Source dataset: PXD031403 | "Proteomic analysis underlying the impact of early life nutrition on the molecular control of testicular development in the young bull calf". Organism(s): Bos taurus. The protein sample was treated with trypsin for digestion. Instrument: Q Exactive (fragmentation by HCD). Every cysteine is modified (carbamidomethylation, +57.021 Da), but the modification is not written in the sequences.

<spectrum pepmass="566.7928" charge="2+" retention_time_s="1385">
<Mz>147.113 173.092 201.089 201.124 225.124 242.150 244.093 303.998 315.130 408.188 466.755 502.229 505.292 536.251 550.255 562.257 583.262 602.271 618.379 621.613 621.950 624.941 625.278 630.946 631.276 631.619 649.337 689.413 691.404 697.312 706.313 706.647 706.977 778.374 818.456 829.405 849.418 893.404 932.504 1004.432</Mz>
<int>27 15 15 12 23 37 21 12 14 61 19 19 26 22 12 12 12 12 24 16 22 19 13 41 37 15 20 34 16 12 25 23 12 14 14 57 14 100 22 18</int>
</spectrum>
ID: AENEALAMRK
Confidence in the match: 99%
Other contenders: none
Modified residues: none | Formula: C46H81N15O16S | Explained intensity: 22% | Bonds covered: 6 of 9 | Observed mass: 1131.571 Da
Annotated peaks:
y_1 147.113
y_4 505.292
y_5 618.379
y_6 689.413
y_7 818.456
y_8 932.504
y_8++ 466.755
b_2 201.089
b_3 315.130
a_2 173.092